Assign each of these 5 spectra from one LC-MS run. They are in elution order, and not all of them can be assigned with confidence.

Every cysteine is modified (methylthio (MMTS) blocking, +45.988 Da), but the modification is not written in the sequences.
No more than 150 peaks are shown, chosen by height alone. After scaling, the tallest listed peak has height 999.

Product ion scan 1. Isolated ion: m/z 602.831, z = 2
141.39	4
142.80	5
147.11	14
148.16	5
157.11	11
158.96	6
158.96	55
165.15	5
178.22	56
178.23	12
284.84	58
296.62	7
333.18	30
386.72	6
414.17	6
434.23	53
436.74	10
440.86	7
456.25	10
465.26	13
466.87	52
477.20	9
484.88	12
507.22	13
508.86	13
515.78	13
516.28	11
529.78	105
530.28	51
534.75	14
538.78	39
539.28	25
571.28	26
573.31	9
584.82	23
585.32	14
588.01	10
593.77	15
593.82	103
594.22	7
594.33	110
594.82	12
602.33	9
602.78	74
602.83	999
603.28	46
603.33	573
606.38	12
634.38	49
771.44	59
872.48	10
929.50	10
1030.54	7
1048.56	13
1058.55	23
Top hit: RHQLVHTGEK
ID confidence: 85%
Other contenders: another sequence or form (prob. 15%)
Bonds covered: 7 of 9
Labelled peaks:
  147.11 y1
  333.18 y3
  434.23 y4
  571.28 y5
  456.25 y8^2+
  1048.56 y9
  634.38 b5
  771.44 b6
  872.48 b7
  436.74 b7^2+
  929.50 b8
  465.26 b8^2+
  1058.55 b9
  529.78 b9^2+
  1030.54 y9-H2O
  606.38 a5
  593.82 prec-H2O^2+
  602.83 prec^2+
  530.28 b9^2+ iso1
  594.33 prec-H2O^2+ iso1
  603.33 prec^2+ iso1

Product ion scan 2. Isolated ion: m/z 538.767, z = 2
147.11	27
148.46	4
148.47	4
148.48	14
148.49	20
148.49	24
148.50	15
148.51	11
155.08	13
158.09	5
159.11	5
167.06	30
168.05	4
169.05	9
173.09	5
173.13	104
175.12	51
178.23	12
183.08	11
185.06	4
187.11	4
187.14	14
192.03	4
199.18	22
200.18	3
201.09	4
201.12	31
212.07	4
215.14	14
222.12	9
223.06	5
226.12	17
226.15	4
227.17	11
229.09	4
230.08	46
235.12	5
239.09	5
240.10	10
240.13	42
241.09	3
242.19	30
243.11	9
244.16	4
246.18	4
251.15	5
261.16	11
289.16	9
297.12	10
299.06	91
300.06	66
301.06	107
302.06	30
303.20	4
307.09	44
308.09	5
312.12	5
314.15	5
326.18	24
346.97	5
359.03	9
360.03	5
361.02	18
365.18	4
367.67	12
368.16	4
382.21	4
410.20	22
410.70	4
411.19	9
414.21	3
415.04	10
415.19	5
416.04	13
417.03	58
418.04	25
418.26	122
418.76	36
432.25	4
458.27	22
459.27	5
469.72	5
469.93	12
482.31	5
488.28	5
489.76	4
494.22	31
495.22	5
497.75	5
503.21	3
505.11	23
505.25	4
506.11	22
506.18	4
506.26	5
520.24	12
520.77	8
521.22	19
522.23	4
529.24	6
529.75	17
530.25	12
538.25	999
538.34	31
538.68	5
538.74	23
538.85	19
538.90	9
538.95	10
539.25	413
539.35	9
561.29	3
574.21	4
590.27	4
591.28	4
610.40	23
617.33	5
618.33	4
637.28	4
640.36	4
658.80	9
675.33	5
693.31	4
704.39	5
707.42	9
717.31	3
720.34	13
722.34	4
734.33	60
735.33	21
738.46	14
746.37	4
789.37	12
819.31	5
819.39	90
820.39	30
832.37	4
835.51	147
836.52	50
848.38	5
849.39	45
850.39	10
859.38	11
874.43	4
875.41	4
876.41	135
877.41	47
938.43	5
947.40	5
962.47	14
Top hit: unknown

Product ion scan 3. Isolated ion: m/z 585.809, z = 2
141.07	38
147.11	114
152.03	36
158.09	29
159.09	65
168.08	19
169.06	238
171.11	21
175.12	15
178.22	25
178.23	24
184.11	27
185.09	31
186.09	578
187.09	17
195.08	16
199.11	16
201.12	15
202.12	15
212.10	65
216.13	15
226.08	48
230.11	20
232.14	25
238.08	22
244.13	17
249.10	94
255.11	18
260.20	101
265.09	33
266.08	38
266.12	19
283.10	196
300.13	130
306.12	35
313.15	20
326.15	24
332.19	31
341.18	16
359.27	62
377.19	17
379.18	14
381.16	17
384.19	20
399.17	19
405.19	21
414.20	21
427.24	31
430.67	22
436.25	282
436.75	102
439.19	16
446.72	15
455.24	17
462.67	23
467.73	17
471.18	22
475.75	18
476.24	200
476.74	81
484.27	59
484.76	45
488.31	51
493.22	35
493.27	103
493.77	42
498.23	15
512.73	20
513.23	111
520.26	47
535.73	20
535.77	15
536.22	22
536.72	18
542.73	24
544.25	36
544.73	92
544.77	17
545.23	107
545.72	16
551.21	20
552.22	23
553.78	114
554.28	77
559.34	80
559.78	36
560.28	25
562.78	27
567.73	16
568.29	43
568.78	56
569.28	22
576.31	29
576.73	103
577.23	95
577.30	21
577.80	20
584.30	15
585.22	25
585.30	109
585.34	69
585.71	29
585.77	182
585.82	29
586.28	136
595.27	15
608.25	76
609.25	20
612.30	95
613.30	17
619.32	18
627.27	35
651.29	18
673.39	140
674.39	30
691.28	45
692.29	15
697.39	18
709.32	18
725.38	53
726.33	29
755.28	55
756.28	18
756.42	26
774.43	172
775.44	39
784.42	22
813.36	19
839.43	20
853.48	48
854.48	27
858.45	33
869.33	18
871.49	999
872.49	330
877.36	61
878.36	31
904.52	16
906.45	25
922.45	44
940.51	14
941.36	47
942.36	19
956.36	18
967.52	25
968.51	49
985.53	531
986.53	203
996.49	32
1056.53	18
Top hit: not identified

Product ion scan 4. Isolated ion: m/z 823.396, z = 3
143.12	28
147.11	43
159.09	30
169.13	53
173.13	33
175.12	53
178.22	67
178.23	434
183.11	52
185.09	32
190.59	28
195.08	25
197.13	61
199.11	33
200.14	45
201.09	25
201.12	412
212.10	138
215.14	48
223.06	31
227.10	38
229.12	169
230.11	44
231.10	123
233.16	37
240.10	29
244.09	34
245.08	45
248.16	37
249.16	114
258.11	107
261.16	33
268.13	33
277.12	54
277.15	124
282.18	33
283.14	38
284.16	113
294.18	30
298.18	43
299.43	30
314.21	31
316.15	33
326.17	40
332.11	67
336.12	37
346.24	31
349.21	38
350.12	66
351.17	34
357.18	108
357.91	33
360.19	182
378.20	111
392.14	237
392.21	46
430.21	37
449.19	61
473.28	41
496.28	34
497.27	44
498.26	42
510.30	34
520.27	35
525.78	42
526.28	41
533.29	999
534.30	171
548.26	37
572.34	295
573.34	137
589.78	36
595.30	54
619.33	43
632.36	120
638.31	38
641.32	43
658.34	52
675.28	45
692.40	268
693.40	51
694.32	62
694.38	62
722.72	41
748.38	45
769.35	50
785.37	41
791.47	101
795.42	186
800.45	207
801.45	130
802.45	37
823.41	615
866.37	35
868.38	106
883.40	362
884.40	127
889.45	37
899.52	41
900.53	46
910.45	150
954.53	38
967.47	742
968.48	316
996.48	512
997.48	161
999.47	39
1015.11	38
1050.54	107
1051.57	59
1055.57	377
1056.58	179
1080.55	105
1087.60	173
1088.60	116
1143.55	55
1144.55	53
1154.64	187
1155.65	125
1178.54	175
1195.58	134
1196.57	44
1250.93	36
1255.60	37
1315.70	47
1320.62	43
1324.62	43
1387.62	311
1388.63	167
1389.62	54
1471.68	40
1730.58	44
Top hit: unidentified

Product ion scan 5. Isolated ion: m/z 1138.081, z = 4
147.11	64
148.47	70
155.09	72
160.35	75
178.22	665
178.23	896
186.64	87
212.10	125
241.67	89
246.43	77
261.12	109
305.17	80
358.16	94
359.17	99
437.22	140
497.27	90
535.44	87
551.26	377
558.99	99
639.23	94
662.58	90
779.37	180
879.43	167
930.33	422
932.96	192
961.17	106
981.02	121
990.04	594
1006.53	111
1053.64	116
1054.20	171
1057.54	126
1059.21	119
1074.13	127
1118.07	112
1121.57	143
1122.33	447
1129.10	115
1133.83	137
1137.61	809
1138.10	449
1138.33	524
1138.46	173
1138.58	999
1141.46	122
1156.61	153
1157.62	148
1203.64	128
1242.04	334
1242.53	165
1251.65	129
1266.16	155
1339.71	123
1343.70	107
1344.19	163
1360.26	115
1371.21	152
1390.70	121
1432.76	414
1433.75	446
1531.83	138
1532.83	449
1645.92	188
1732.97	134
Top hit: unidentified

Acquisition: Sample species: Mus musculus. The peptides come from proteins digested with trypsin. Fragment ions were generated by HCD.